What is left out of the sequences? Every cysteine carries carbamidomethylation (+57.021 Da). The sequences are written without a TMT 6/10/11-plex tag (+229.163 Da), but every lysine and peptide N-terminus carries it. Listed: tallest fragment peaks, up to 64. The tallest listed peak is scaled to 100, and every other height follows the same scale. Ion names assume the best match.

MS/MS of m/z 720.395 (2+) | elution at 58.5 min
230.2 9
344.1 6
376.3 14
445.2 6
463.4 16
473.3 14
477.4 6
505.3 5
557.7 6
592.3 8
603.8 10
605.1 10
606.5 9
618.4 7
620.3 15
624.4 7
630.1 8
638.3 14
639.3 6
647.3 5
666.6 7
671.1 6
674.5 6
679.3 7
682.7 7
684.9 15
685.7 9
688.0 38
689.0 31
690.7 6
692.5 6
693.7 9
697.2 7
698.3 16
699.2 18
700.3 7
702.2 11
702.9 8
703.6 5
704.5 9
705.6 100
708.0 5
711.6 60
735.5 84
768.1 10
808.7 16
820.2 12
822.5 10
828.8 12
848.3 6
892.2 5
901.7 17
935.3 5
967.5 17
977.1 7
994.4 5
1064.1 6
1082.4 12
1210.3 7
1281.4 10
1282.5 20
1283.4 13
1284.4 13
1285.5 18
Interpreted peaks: 376.3 = y1 +K; 463.4 = y2 +S; 705.6 = y4 +LE; 820.2 = y5 +N(deam); 967.5 = y6 +F; 344.1 = b1 +N; 473.3 = b2 +E; 620.3 = b3 +F; 735.5 = b4 +N(deam); 848.3 = b5 +L; 592.3 = y3 or a3; 711.6 = prec-H2O++
Proposed sequence: NEFN(deam)LESK
Chance of being right: 0.99
Formula: C58[13C]8H104N12[15N]2O21; Theoretical neutral mass: 1438.7710 Da; Intensity explained: 40%; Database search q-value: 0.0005

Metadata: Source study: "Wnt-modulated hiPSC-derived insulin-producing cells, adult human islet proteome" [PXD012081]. Species of origin: Homo sapiens. Protease for the digest: trypsin. Note that the data were acquired on Orbitrap Fusion with CID fragmentation. MS2 resolution: low (0.5 m/z tolerance).